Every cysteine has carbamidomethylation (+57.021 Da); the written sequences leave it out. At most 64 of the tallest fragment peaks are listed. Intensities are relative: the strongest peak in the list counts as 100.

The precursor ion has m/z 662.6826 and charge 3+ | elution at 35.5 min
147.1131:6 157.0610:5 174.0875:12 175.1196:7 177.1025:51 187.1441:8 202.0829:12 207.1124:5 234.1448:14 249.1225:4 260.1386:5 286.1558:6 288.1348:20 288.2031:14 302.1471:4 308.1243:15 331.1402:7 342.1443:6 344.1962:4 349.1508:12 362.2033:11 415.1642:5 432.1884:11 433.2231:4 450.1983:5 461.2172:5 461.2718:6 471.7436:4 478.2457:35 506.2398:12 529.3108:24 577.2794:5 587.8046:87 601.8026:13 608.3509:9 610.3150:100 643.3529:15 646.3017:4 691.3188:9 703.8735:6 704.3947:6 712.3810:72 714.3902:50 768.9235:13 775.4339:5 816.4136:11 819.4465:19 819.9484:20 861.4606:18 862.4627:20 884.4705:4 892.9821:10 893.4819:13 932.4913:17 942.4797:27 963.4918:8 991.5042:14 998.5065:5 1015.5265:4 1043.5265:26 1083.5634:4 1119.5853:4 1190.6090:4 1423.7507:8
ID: NSFTIPSRPGIPEEVGASK (0.99)
Chemical formula: C87H140N24O29; Bond coverage: 10 of 18; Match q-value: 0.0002; Neutral mass: 1985.026 Da; Stretches of unproven order: N1-S2, P6-R8, P9-I11, P12-E14, G16-A17
Peak labels:
  147.11 y1
  234.14 y2
  362.20 y4
  461.27 y5
  816.41 y8
  1083.56 y11
  1423.75 y14
  712.38 y14(2+)
  768.92 y15(2+)
  819.45 y16(2+)
  892.98 y17(2+)
  202.08 b2
  349.15 b3
  450.20 b4
  344.20 y4-H2O
  703.87 y14-NH3(2+)
  884.47 y17-NH3(2+)
  331.14 b3-H2O
  432.19 b4-H2O
  174.09 a2
  608.35 PSRPGI internal
  819.95 y16(2+) 13C
  893.48 y17(2+) 13C

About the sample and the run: The sample comes from Sus scrofa domesticus. Decellularized porcine heart extracellular matrix (HEM) hydrogel, used as a scaffold for engineered human cardiac tissues, was profiled by bottom-up proteomics. The design tests reproducibility across production batches from one donor (A#1–A#3) and across different donor hearts (A, B, C). The sample: material: decellularized heart extracellular matrix hydrogel. Digestion was done with trypsin. Acquired on Q Exactive HF with HCD.